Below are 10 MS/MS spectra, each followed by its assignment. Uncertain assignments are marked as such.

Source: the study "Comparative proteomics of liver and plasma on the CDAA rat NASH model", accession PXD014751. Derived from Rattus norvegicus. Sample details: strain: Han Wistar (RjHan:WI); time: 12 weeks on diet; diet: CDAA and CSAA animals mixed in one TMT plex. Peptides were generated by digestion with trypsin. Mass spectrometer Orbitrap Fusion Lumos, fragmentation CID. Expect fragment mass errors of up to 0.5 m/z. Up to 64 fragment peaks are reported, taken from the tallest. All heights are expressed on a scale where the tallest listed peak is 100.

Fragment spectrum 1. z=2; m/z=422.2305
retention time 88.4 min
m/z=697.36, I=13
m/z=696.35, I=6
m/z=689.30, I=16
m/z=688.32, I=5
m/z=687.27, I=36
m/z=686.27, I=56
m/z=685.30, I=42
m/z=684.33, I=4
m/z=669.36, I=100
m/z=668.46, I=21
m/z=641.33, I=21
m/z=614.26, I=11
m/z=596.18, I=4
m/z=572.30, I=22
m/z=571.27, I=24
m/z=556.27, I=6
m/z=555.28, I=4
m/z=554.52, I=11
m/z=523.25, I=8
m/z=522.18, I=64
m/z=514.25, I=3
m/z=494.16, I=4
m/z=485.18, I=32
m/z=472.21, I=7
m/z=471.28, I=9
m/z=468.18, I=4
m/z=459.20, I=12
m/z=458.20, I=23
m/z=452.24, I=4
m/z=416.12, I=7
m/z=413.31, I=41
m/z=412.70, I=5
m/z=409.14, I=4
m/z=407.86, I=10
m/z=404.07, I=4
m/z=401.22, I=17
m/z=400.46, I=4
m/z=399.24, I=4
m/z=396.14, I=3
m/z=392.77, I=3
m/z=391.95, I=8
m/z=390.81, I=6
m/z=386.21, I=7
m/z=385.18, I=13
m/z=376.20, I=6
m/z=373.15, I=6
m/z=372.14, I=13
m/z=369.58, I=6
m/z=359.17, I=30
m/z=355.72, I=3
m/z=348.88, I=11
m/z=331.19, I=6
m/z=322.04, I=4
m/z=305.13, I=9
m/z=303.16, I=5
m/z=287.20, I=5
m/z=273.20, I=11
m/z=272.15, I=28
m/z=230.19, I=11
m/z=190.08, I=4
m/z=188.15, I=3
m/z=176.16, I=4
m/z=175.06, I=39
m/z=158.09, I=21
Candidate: (ac)-SELSLPR, 25%
Observed mass: 842.446 Da
Peak identities: 669.36 (b6) | 413.31 (precursor-H2O 2+) | 175.06 (y1) | 272.15 (y2) | 158.09 (y1-NH3) | 641.33 (a6) | 385.18 (y3) | 372.14 (b3) | 697.36 (y6-NH3) | 696.35 (y6-H2O)

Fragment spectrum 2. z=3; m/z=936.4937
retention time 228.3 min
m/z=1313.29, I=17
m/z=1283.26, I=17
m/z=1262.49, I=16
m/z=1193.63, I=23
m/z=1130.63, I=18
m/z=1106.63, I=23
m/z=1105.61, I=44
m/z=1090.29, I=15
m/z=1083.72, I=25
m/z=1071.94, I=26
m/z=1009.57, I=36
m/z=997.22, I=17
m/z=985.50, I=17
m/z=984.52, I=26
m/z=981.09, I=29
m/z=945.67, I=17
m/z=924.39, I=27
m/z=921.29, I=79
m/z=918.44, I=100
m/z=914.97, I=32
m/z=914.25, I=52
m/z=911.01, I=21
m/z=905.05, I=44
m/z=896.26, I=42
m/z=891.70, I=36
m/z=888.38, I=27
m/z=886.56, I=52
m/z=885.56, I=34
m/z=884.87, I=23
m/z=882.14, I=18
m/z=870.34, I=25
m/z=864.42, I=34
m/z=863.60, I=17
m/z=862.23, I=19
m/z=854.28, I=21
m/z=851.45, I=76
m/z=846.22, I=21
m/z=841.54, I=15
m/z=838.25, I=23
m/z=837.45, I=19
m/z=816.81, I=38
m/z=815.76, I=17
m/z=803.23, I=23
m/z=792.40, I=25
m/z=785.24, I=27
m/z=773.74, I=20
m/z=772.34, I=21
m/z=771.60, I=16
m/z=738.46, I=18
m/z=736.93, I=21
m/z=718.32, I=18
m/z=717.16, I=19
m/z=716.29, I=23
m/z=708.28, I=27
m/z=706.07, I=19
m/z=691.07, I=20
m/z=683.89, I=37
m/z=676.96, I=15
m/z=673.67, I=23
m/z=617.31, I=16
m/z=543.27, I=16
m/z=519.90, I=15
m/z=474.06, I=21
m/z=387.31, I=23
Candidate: unknown
Observed mass: 2806.459 Da

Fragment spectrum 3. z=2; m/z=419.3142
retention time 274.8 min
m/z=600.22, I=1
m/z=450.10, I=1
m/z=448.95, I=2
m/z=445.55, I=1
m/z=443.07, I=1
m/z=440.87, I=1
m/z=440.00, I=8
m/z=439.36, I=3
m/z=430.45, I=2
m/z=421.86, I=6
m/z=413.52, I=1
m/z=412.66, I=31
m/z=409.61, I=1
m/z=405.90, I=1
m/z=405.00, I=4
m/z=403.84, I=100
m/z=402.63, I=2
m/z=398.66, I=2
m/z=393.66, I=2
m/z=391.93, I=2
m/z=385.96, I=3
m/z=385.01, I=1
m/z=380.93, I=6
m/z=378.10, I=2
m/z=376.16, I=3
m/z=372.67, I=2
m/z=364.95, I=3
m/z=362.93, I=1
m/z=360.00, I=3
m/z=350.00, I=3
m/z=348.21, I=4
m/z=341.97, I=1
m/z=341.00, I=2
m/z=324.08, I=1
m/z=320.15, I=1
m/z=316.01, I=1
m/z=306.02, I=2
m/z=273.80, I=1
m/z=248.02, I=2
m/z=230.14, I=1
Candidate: no confident match
Observed mass: 836.614 Da

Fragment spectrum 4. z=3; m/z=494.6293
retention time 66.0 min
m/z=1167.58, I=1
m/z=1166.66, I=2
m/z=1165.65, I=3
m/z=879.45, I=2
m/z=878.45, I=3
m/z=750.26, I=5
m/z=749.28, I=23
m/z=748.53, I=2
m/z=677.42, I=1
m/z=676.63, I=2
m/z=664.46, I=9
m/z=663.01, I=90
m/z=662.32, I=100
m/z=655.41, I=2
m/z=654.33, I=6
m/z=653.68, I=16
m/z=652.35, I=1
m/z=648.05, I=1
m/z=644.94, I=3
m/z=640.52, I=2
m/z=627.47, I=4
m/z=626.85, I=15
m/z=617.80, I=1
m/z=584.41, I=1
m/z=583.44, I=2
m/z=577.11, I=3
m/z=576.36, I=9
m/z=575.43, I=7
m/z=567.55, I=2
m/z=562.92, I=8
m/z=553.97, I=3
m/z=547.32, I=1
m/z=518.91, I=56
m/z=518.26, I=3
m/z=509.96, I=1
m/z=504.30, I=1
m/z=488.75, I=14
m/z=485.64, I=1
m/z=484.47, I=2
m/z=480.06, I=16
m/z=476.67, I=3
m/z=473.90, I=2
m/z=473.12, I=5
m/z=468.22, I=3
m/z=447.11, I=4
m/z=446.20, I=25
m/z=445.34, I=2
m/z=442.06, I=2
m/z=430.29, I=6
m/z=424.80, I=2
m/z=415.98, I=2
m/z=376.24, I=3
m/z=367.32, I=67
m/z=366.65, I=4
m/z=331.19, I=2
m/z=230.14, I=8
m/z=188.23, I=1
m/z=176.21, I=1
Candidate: (tmt)-TDTSDK(tmt)K(tmt), 90%
PTMs: a TMT 6/10/11-plex tag on the N-terminus, a TMT 6/10/11-plex tag on K6 and a TMT 6/10/11-plex tag on K7
Calculated mass: 1480.8706 Da
Observed mass: 1480.866 Da
Order taken from the database: none
Peak identities: 367.32 (y2 2+) | 518.91 (y5 2+) | 446.20 (b2) | 749.28 (b5) | 488.75 (precursor-H2O 3+) | 576.36 (y6 2+) | 750.26 (b5 M+1) | 447.11 (b2 M+1) | 468.22 (y4 2+) | 376.24 (y1) | 553.97 (b6 2+) | 331.19 (b1) | 424.80 (y3 2+)

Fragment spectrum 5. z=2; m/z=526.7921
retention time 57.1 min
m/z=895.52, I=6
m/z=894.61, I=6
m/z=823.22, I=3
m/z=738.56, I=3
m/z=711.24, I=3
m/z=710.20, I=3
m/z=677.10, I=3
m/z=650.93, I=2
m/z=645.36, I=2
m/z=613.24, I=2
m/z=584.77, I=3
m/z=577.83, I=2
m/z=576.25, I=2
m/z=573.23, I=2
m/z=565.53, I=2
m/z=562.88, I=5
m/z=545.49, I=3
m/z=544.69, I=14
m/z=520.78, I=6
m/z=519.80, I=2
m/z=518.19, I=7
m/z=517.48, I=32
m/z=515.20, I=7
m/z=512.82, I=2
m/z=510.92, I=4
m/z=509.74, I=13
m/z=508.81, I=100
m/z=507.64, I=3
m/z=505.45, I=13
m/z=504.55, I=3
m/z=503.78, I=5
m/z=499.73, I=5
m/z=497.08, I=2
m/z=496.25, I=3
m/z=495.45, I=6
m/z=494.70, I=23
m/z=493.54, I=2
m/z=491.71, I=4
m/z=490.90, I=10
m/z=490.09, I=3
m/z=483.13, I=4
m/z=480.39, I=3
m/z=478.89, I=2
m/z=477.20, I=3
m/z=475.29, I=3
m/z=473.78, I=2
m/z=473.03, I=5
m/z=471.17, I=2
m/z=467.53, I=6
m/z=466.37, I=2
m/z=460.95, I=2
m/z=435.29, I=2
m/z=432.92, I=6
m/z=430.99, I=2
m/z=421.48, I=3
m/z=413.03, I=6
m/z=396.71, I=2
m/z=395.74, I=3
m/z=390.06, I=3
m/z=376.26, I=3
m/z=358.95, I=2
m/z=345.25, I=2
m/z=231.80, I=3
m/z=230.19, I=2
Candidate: not identified
Observed mass: 1051.570 Da

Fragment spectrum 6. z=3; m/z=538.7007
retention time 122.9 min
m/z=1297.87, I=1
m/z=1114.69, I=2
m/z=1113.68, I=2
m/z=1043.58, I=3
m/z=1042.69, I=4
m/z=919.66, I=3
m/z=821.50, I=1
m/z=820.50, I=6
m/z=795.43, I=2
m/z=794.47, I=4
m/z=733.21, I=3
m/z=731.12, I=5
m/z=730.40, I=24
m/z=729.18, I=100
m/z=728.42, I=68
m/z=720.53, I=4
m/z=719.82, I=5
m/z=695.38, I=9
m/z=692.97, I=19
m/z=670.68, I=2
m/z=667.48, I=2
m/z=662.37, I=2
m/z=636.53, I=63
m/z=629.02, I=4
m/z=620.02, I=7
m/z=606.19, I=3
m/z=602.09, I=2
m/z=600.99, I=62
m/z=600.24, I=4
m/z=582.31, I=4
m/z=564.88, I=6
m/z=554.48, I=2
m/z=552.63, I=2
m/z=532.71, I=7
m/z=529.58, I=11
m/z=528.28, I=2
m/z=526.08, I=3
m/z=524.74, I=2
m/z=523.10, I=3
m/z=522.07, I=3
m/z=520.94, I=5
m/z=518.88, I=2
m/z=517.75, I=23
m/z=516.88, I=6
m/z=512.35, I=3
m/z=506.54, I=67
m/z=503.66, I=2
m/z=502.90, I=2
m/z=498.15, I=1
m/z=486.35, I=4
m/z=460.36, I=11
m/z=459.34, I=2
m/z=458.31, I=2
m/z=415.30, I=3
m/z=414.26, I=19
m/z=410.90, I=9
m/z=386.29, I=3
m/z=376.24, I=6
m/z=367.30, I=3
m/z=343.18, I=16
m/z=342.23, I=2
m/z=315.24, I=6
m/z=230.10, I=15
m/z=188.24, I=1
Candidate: no reliable match
Observed mass: 1613.080 Da

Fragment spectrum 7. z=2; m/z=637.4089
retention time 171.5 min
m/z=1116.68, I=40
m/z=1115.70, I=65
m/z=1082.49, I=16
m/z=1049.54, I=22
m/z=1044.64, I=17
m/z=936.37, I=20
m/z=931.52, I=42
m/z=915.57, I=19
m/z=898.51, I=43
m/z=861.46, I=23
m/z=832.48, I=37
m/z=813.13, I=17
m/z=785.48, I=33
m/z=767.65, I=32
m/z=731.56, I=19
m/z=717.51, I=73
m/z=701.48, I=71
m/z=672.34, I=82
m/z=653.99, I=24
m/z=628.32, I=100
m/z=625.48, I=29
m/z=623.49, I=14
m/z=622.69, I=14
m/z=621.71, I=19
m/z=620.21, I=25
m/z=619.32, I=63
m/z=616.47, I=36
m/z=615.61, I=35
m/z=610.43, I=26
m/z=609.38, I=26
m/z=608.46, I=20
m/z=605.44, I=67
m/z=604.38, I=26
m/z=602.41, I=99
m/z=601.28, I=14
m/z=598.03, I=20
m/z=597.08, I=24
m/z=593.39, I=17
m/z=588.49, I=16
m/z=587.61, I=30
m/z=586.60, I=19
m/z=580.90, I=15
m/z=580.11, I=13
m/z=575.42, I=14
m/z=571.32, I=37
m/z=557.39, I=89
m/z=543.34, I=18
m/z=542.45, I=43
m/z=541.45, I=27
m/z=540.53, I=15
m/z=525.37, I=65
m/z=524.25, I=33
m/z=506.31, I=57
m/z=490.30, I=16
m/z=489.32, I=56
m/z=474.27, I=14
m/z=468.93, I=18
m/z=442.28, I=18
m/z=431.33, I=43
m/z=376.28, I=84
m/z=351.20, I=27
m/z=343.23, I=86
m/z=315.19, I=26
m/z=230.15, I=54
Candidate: (tmt)-LVDDILK(tmt), 90%
PTMs: a TMT 6/10/11-plex tag on the N-terminus and a TMT 6/10/11-plex tag on K7
Calculated mass: 1272.8059 Da
Observed mass: 1272.803 Da
Order taken from the database: none
Peak identities: 628.32 (precursor-H2O 2+) | 602.41 (y3) | 557.39 (b3) | 343.23 (b1) | 376.28 (y1) | 672.34 (b4) | 717.51 (y4) | 489.32 (y2) | 898.51 (b6) | 931.52 (y6) | 832.48 (y5) | 785.48 (b5) | 315.19 (a1) | 442.28 (b2) | 490.30 (y2 M+1)

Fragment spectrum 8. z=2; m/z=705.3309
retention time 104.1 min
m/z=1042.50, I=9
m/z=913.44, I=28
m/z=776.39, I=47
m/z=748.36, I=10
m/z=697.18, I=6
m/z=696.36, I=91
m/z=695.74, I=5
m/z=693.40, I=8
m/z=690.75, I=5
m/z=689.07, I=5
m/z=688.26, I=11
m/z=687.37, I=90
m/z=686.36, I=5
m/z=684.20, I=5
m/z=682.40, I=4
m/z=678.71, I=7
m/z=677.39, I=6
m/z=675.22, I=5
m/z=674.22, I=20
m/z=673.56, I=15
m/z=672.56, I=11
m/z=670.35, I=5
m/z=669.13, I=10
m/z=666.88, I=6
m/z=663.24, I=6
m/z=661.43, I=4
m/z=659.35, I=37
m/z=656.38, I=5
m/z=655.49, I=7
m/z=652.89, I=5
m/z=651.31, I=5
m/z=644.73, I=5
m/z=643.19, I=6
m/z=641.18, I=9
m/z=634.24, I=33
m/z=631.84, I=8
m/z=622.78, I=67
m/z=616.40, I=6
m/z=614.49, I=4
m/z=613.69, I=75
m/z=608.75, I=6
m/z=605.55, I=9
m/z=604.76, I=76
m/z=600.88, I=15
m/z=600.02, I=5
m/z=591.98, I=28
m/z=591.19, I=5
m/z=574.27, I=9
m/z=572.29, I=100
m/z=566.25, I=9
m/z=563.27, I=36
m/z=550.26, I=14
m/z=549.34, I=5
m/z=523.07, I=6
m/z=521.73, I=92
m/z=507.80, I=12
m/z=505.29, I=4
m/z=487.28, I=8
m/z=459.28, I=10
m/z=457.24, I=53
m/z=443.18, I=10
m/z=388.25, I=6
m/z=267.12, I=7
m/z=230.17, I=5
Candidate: unidentified
Observed mass: 1408.647 Da

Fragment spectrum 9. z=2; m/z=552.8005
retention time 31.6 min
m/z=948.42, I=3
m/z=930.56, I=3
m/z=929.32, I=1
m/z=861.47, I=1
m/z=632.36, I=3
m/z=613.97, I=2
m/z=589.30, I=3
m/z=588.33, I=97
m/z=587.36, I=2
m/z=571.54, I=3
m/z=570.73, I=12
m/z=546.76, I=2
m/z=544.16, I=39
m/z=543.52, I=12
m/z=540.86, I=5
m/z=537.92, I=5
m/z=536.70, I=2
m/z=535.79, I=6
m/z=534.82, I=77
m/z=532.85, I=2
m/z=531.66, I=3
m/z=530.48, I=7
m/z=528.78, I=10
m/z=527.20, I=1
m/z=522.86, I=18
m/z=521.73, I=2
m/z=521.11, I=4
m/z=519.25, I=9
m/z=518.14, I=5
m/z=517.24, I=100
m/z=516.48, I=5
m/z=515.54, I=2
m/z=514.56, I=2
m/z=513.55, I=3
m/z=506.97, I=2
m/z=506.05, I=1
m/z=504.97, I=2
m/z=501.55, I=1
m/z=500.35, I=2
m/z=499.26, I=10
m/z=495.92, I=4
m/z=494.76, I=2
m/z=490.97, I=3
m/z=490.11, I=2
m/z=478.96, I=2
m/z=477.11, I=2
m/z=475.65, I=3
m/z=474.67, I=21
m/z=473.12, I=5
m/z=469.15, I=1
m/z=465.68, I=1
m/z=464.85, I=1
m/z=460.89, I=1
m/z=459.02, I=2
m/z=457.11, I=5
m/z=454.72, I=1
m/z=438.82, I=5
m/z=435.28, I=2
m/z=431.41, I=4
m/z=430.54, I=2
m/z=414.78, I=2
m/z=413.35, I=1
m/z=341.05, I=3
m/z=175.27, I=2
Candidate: not identified
Observed mass: 1103.586 Da

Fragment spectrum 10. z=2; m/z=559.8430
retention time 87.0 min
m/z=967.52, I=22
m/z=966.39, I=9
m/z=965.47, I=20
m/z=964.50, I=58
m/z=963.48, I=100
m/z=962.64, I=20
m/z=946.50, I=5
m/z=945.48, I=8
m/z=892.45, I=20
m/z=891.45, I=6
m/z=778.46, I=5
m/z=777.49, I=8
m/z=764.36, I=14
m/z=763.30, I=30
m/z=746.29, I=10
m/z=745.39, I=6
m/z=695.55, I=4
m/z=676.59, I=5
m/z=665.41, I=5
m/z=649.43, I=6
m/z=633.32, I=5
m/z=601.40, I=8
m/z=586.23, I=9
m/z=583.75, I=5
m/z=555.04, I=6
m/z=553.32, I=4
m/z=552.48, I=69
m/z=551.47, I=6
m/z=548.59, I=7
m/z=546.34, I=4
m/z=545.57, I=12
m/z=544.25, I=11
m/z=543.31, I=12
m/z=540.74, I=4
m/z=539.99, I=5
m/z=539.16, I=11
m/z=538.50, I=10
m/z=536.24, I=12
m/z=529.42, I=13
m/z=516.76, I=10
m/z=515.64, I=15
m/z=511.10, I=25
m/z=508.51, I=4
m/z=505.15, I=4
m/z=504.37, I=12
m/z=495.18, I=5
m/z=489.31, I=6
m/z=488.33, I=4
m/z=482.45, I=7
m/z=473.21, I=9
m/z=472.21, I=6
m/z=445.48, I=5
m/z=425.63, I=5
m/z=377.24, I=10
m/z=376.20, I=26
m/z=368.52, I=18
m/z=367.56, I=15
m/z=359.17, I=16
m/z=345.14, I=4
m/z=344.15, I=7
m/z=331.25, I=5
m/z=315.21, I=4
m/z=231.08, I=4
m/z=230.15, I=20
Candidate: none found
Observed mass: 1117.671 Da